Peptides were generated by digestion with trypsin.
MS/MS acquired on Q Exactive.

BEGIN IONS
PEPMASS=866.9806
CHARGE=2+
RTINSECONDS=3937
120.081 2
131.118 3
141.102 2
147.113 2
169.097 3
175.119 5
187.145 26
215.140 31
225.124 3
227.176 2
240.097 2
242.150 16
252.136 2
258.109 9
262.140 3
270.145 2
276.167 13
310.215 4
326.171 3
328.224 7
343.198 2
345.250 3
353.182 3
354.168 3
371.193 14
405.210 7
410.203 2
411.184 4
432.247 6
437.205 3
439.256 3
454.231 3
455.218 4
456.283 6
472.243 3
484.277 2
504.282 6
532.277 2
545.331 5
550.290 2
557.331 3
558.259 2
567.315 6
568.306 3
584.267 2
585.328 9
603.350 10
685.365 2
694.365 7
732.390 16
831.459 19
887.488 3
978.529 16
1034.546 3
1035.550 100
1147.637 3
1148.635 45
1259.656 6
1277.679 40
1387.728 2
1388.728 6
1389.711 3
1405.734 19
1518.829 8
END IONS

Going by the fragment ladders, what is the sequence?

Precursor: m/z 866.9806; charge: 2+; neutral mass: 1731.947 Da.

The y series is read from the C-terminus and starts from water plus a proton (19.018):
y1 175.119: +156.101 = R
y2 276.167: +101.048 = T
y3 405.210: +129.043 = E
y4 504.282: +99.072 = V
y5 603.350: +99.068 = V
y6 732.390: +129.040 = E
y7 831.459: +99.069 = V
y8 978.529: +147.070 = F
y9 1035.550: +57.021 = G
y10 1148.635: +113.085 = L/I
y11 1277.679: +129.044 = E
y12 1405.734: +128.055 = Q
y13 1518.829: +113.095 = L/I
Mass difference, last y ion to MH+: 214.12 = a gap that fits L/I + T (order open)

The b-ion series, read from the N-terminus, with a start of 1.007 (one proton):
b2 215.140: +214.133 = a gap that fits L/I + T (order open)
b3 328.224: +113.084 = L/I
b4 456.283: +128.059 = Q
b5 585.328: +129.045 = E

Combined: {214.133}LQELGFVEVVETR. These steps give only the mass of each gap. Read L as L or I.

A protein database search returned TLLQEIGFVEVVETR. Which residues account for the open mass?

Gap 214.133 -> TL (214.132)
The peptide's calculated mass is 1731.941 Da.

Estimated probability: 99%
Fragment matches:
175.119: y1
276.167: y2
405.210: y3
504.282: y4
603.350: y5
732.390: y6
831.459: y7
978.529: y8
1035.550: y9
1148.635: y10
1277.679: y11
1405.734: y12
1518.829: y13
215.140: b2
328.224: b3
456.283: b4
585.328: b5
1259.656: y11-H2O
1387.728: y12-H2O
694.365: y12-H2O++
310.215: b3-H2O
439.256: b4-NH3
567.315: b5-H2O
187.145: a2
557.331: a5
227.176: int. LL
240.097: int. QE-H2O
242.150: int. LQ
258.109: int. QE
353.182: int. LQE-H2O
371.193: int. LQE
484.277: int. LLQE
120.081: imm. F